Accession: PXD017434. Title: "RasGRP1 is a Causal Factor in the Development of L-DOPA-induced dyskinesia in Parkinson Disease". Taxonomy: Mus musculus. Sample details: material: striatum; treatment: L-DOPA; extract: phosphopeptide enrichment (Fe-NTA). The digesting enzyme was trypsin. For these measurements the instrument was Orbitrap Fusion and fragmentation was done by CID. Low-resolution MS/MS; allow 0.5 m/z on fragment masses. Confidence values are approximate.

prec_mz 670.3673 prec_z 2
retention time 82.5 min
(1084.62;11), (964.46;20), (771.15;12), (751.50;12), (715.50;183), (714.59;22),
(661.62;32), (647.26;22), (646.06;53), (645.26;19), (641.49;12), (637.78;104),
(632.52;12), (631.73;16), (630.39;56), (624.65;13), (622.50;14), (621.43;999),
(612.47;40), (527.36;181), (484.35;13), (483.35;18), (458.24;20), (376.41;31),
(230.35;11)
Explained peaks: 376.41 is y1 +K[TMT6plex], 715.50 is y4 +PLE, 458.24 is b2 +[TMT6plex]-VE, 964.46 is b6, 527.36 is b3-H3PO4, 621.43 is parent-H3PO4++, 661.62 is parent-H2O++
ID: [TMT6plex]-VES[Phospho]PLEK[TMT6plex]
Probability correct: 0.55
Close rivals: [TMT6plex]-EVS[Phospho]PEIK[TMT6plex] (prob. 0.45)
The fragments do not clearly separate these candidates.
Neutral mass: 1338.720 Da